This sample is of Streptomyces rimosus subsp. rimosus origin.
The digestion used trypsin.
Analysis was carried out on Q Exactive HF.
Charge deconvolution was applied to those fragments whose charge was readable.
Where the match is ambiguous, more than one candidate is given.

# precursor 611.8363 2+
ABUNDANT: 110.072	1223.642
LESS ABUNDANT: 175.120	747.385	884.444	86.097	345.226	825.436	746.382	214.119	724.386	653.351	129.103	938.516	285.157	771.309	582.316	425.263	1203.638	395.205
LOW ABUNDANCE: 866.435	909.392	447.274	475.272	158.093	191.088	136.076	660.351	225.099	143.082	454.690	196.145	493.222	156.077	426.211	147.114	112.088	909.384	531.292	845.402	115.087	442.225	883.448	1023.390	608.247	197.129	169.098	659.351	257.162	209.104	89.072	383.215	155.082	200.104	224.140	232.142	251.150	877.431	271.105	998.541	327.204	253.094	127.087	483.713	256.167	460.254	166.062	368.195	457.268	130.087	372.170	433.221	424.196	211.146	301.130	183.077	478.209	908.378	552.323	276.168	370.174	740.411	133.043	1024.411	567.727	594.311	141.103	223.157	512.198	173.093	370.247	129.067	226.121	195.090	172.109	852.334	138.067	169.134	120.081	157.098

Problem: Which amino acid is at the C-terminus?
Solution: The residue is arginine (R).

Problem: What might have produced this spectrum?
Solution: AAAALTAAGAAAHR
Match probability: 99%

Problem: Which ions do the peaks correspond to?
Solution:
175.120: y1+
383.215: y3+
582.316: y6+
653.351: y7+
724.386: y8+
825.436: y9+
938.516: y10+
143.082: b2+
214.119: b3+
285.157: b4+
158.093: y1-NH3+
115.087: a2+
257.162: a4+
200.104: int AAG
256.167: int AAL
327.204: int AAAL
86.097: imm(L/I)
110.072: imm(H)
112.088: imm(R-NH3)

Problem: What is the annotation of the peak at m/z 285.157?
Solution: Ion b4+ is the peak at m/z 285.157: the first 4 residues (AAAA), charge 1+.

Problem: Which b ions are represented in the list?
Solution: b2, b3 and b4.